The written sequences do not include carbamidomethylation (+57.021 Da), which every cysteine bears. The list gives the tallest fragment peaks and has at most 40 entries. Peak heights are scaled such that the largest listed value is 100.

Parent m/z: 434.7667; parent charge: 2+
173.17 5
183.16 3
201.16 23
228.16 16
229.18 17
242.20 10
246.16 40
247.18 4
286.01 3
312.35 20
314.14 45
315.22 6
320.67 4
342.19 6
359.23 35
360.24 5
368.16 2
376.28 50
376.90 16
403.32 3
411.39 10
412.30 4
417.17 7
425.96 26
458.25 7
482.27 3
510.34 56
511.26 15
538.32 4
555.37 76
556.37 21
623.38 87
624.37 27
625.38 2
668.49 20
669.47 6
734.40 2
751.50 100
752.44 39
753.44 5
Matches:
1. AELPVLQV [0.99]
Theoretical neutral mass: 867.5066 Da
Intensity explained: 82%
Cleavages seen: 6 of 7
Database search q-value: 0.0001
Measured neutral mass: 867.519 Da
Stretches of unproven order: A1-E2
Fragment ions:
173.17 5 a(2)+
183.16 3 b(2)-H2O+
201.16 23 b(2)+
228.16 16 y(2)-H2O+
229.18 17 y(2)-NH3+
242.20 10 ?
246.16 40 y(2)+
247.18 4 ?
286.01 3 ?
312.35 20 ?
314.14 45 b(3)+
315.22 6 ?
320.67 4 ?
342.19 6 y(3)-NH3+
359.23 35 y(3)+
360.24 5 y(3)+ isotope
368.16 2 ?
376.28 50 ?
376.90 16 ?
403.32 3 ?
411.39 10 ?
412.30 4 ?
417.17 7 ?
425.96 26 precursor-H2O++
458.25 7 y(4)+
482.27 3 a(5)+
510.34 56 b(5)+
511.26 15 b(5)+ isotope
538.32 4 y(5)-NH3+
555.37 76 y(5)+
556.37 21 y(5)+ isotope
623.38 87 b(6)+
624.37 27 b(6)+ isotope
625.38 2 ?
668.49 20 y(6)+
669.47 6 y(6)+ isotope
734.40 2 b(7)-NH3+
751.50 100 b(7)+
752.44 39 b(7)+ isotope
753.44 5 ?

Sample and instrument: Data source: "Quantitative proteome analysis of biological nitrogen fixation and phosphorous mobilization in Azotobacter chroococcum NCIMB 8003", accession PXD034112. Recorded for this sample: organism: Azotobacter chroococcum; strain: NCIMB 8003; material: cells. Digestion enzyme: trypsin. Run on Orbitrap Fusion, fragmented with CID. Low-resolution MS/MS; allow 0.5 m/z on fragment masses.